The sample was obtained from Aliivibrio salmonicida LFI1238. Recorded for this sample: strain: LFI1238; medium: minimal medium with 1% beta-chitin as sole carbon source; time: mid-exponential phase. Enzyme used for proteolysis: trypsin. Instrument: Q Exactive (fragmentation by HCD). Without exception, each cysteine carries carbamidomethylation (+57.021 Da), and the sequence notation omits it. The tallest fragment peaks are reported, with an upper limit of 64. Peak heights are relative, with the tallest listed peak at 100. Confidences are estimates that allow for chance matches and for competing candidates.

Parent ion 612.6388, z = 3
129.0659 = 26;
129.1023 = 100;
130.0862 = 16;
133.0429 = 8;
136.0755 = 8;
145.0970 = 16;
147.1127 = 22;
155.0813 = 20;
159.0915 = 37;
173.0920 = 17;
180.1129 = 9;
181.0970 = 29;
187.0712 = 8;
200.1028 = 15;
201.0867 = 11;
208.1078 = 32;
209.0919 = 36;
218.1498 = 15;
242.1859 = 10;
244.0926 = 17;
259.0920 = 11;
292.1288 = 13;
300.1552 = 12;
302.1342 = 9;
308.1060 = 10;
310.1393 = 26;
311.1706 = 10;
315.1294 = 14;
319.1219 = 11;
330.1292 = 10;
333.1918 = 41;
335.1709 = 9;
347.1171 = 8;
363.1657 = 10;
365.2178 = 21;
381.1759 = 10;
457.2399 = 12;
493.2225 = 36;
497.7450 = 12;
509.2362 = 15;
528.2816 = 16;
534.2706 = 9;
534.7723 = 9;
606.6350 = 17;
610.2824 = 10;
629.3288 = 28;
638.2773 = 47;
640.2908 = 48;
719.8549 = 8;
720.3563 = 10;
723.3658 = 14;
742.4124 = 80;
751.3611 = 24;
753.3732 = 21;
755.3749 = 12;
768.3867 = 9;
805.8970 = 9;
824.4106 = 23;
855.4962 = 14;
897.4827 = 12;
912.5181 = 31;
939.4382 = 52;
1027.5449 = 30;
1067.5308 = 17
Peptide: QPTAEELKDALFCWK, 0.99
PTMs: only the fixed ones; Molecular formula: C83H126N20O25S; Error: +1.2 ppm; Share of listed intensity explained: 65%; Bonds covered: 11 of 14; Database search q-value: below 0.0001; Taxon: Aliivibrio salmonicida; Precursor neutral mass: 1834.895 Da
Peaks accounted for:
129.0659 = 26 <n/a>;
129.1023 = 100 <y1-H2O>;
130.0862 = 16 <y1-NH3>;
133.0429 = 8 <C(cam) immonium>;
136.0755 = 8 <n/a>;
145.0970 = 16 <int. TA-CO>;
147.1127 = 22 <y1>;
155.0813 = 20 <int. TA-H2O>;
159.0915 = 37 <W immonium>;
173.0920 = 17 <int. TA>;
180.1129 = 9 <n/a>;
181.0970 = 29 <n/a>;
187.0712 = 8 <int. DA>;
200.1028 = 15 <n/a>;
201.0867 = 11 <int. AE>;
208.1078 = 32 <b2-H2O>;
209.0919 = 36 <b2-NH3>;
218.1498 = 15 <n/a>;
242.1859 = 10 <int. LK>;
244.0926 = 17 <n/a>;
259.0920 = 11 <int. EE>;
292.1288 = 13 <n/a>;
300.1552 = 12 <int. DAL>;
302.1342 = 9 <int. TAE>;
308.1060 = 10 <int. FC>;
310.1393 = 26 <b3-NH3>;
311.1706 = 10 <n/a>;
315.1294 = 14 <n/a>;
319.1219 = 11 <int. CW-CO>;
330.1292 = 10 <int. AEE>;
333.1918 = 41 <y2>;
335.1709 = 9 <n/a>;
347.1171 = 8 <int. CW>;
363.1657 = 10 <n/a>;
365.2178 = 21 <n/a>;
381.1759 = 10 <b4-NH3>;
457.2399 = 12 <n/a>;
493.2225 = 36 <y3>;
497.7450 = 12 <b9-H2O²⁺>;
509.2362 = 15 <b5-H2O>;
528.2816 = 16 <n/a>;
534.2706 = 9 <y8²⁺>;
534.7723 = 9 <y8²⁺ iso1>;
606.6350 = 17 <p-H2O³⁺>;
610.2824 = 10 <n/a>;
629.3288 = 28 <n/a>;
638.2773 = 47 <b6-H2O>;
640.2908 = 48 <y4>;
719.8549 = 8 <y11²⁺>;
720.3563 = 10 <y11²⁺ iso1>;
723.3658 = 14 <n/a>;
742.4124 = 80 <n/a>;
751.3611 = 24 <b7-H2O>;
753.3732 = 21 <y5>;
755.3749 = 12 <y12²⁺>;
768.3867 = 9 <n/a>;
805.8970 = 9 <y13²⁺>;
824.4106 = 23 <y6>;
855.4962 = 14 <n/a>;
897.4827 = 12 <n/a>;
912.5181 = 31 <n/a>;
939.4382 = 52 <y7>;
1027.5449 = 30 <n/a>;
1067.5308 = 17 <y8>